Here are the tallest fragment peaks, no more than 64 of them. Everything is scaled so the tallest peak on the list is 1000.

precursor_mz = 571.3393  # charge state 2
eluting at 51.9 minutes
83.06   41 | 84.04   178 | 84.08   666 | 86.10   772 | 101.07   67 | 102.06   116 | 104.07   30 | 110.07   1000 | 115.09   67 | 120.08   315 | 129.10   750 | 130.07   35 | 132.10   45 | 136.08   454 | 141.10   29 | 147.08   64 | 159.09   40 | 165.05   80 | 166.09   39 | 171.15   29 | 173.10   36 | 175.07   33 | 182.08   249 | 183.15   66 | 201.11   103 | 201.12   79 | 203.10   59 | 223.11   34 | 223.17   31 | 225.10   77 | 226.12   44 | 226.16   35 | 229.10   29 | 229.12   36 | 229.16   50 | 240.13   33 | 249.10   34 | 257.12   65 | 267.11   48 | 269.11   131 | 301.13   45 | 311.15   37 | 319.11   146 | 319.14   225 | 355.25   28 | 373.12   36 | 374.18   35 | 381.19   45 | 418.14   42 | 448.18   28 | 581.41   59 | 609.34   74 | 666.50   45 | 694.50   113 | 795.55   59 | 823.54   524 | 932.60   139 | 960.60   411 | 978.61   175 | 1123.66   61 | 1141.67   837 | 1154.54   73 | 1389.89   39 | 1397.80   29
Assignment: VVRILLEHY (50%); else VVRLLLEHY (50%)
Mass alone cannot separate the I and L versions.
Neutral mass: 1140.664 Da
Fragment annotation for the first candidate:
83.06   41 = none | 84.04   178 = Imm-E-H2O | 84.08   666 = none | 86.10   772 = Imm-L/I | 101.07   67 = none | 102.06   116 = Imm-E | 104.07   30 = none | 110.07   1000 = Imm-H | 115.09   67 = none | 120.08   315 = none | 129.10   750 = none | 130.07   35 = none | 132.10   45 = none | 136.08   454 = Imm-Y | 141.10   29 = none | 147.08   64 = none | 159.09   40 = none | 165.05   80 = none | 166.09   39 = none | 171.15   29 = a2 | 173.10   36 = none | 175.07   33 = none | 182.08   249 = y1 | 183.15   66 = none | 201.11   103 = none | 201.12   79 = none | 203.10   59 = none | 223.11   34 = none | 223.17   31 = none | 225.10   77 = none | 226.12   44 = none | 226.16   35 = b4-NH3^2 | 229.10   29 = none | 229.12   36 = none | 229.16   50 = none | 240.13   33 = none | 249.10   34 = EH-H2O internal | 257.12   65 = none | 267.11   48 = EH internal | 269.11   131 = none | 301.13   45 = y2-H2O | 311.15   37 = none | 319.11   146 = none | 319.14   225 = y2 | 355.25   28 = b3 | 373.12   36 = none | 374.18   35 = none | 381.19   45 = none | 418.14   42 = none | 448.18   28 = y3 | 581.41   59 = b5 | 609.34   74 = none | 666.50   45 = a6 | 694.50   113 = b6 | 795.55   59 = a7 | 823.54   524 = b7 | 932.60   139 = a8 | 960.60   411 = b8 | 978.61   175 = none | 1123.66   61 = none | 1141.67   837 = p | 1154.54   73 = none | 1389.89   39 = none | 1397.80   29 = none

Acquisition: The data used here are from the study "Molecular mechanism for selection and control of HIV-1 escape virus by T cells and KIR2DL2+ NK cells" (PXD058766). The study's record names Homo sapiens and Human immunodeficiency virus 1. The analysis was done without digesting the sample with a protease. Instrument for these spectra: Q Exactive HF.